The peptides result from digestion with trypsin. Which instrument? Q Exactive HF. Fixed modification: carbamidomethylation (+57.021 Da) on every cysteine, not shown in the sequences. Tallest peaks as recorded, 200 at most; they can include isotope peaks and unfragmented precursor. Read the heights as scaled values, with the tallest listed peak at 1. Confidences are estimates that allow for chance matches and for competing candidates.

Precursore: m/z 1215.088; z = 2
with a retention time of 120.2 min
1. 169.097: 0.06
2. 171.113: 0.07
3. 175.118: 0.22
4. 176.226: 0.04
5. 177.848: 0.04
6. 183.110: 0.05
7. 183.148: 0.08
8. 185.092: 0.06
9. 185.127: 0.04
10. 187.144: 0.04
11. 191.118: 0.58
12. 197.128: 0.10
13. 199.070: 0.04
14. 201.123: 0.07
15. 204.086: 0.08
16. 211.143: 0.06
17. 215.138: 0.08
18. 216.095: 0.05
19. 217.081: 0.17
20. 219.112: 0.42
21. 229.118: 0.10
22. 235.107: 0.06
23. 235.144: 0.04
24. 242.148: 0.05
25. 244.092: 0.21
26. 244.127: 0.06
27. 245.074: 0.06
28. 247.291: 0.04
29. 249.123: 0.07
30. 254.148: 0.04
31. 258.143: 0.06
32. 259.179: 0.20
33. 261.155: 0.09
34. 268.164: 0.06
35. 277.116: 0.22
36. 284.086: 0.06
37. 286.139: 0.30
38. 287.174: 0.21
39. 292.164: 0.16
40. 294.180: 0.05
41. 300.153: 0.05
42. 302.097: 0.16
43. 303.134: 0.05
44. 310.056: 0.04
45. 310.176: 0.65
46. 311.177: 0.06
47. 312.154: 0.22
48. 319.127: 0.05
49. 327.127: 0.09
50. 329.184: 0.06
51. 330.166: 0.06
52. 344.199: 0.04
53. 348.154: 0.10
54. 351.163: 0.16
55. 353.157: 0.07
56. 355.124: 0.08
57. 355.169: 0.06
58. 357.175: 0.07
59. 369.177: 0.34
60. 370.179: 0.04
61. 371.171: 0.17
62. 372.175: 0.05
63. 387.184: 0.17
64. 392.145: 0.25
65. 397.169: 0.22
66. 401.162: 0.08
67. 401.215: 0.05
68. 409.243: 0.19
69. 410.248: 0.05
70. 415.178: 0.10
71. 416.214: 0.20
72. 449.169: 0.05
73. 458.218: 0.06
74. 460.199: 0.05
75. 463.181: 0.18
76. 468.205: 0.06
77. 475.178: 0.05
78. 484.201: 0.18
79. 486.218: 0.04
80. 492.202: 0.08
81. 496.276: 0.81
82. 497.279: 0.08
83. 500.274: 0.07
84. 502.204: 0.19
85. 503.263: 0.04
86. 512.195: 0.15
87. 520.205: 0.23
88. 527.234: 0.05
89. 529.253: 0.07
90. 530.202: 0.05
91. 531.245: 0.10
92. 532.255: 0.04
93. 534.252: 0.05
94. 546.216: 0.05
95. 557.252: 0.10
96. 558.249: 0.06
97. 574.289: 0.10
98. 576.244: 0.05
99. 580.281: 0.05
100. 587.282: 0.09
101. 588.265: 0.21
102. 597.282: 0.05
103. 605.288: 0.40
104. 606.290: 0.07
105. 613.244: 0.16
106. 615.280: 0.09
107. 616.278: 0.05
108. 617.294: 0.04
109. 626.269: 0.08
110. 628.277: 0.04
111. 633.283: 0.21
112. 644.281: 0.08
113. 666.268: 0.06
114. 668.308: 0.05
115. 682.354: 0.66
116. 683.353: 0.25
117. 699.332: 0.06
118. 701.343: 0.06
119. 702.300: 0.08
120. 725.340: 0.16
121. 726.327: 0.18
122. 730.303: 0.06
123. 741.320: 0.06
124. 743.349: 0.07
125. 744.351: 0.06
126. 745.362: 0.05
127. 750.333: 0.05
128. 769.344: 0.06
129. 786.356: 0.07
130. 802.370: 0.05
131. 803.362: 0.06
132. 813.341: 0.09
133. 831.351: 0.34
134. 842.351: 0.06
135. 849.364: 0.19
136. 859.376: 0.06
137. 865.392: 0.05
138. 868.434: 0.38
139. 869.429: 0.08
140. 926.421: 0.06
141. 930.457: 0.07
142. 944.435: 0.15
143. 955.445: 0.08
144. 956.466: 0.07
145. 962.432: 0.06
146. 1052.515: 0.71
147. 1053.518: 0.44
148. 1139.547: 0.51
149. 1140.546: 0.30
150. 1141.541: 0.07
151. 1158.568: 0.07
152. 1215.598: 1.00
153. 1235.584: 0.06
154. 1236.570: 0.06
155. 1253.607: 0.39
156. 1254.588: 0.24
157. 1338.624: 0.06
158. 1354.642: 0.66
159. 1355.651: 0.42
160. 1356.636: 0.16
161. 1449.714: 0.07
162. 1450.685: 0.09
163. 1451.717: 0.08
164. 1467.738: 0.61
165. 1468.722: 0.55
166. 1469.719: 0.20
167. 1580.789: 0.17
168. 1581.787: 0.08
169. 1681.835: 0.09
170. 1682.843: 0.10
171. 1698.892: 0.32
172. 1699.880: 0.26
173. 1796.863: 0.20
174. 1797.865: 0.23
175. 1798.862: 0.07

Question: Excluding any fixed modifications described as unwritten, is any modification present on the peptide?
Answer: No reportable modification.

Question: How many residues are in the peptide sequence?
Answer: 21 residues.

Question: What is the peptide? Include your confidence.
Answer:
- AFEDGIDTILTNSPSWWSVYK: very strong, 99%

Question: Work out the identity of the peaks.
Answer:
y2: 310.176
y3: 409.243
y4: 496.276
y5: 682.354
y6: 868.434
y8: 1052.515
y9: 1139.547
y10: 1253.607
y11: 1354.642
y12: 1467.738
y13: 1580.789
y14: 1681.835
y15: 1796.863
b2: 219.112
b3: 348.154
b4: 463.181
b5: 520.205
b6: 633.283
b8: 849.364
b9: 962.432
y2-H2O: 292.164
y10-H2O: 1235.584
y10-NH3: 1236.570
y12-H2O: 1449.714
y12-NH3: 1450.685
b6-H2O: 615.280
b7-H2O: 730.303
b8-H2O: 831.351
b9-H2O: 944.435
b11-H2O: 1158.568
a2: 191.118
a6: 605.288
int GI: 171.113
int SP: 185.092
int TI-CO: 187.144
int TI-H2O: 197.128
int DT-H2O: 199.070
int ID-CO: 201.123
int TI: 215.138
int TN: 216.095
int DT: 217.081
int ID: 229.118
int ED: 245.074
int FE-CO: 249.123
int FE: 277.116
int EDG-H2O: 284.086
int DGI: 286.139
int EDG: 302.097
int IDT-H2O: 312.154
int IDT: 330.166
int PSW-H2O: 353.157
int PSW: 371.171
int GIDT: 387.184
int FED: 392.145
int LTNS: 416.214
int FEDG: 449.169
int SWW: 460.199
int PSWW: 557.252
int PSWWS: 644.281
int PSWWSV: 743.349
y2 iso1: 311.177
int PSW iso1: 372.175
y3 iso1: 410.248
y4 iso1: 497.279
a6 iso1: 606.290
b6-H2O iso1: 616.278
y5 iso1: 683.353
int PSWWSV iso1: 744.351
y8 iso1: 1053.518
y9 iso1: 1140.546
y9 iso2: 1141.541
y11 iso1: 1355.651
y13 iso1: 1581.787
y14 iso1: 1682.843
y15 iso1: 1797.865
y15 iso2: 1798.862

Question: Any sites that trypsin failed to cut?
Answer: Missed sites: 0.

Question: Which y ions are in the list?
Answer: y2, y3, y4, y5, y6, y8, y9, y10, y11, y12, y13, y14 and y15.

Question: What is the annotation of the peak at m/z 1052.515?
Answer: The signal at m/z 1052.515 corresponds to y8, namely the last 8 residues (PSWWSVYK), charge 1+.

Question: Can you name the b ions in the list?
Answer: b2, b3, b4, b5, b6, b8 and b9.